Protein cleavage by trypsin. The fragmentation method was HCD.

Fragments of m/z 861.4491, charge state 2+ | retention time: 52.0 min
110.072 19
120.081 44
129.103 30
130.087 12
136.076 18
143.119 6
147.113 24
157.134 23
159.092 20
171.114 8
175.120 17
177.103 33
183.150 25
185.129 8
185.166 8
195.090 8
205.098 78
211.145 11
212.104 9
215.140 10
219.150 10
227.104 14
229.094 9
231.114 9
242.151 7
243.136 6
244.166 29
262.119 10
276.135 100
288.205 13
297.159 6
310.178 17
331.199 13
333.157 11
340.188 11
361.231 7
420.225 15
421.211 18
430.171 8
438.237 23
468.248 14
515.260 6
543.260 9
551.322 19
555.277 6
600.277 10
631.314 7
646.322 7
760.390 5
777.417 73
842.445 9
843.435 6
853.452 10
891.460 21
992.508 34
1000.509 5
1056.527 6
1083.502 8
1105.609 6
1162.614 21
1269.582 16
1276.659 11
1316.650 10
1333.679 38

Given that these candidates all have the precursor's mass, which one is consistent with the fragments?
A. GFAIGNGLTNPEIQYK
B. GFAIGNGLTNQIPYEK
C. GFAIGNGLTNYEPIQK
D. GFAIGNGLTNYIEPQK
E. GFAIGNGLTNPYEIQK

(A)
b and y ion matches: 12 for A, 10 for B, 10 for C, 10 for D and 10 for E.

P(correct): 99%
Interpreted peaks:
y1	147.113
y2	310.178
y3	438.237
y4	551.322
y6	777.417
y7	891.460
y8	992.508
y10	1162.614
y11	1276.659
y12	1333.679
b2	205.098
b3	276.135
y1-H2O	129.103
y1-NH3	130.087
y3-H2O	420.225
y3-NH3	421.211
y6-NH3	760.390
y12-NH3	1316.650
b6-NH3	543.260
b7-NH3	600.277
a2	177.103
internal IG-CO	143.119
internal AI-CO	157.134
internal IG	171.114
internal AI	185.129
internal NP	212.104
internal LT	215.140
internal PE	227.104
internal GNG	229.094
internal IQ	242.151
internal EI	243.136
internal PEI	340.188
internal PEIQ	468.248
internal PEIQY	631.314
F immonium	120.081
Y immonium	136.076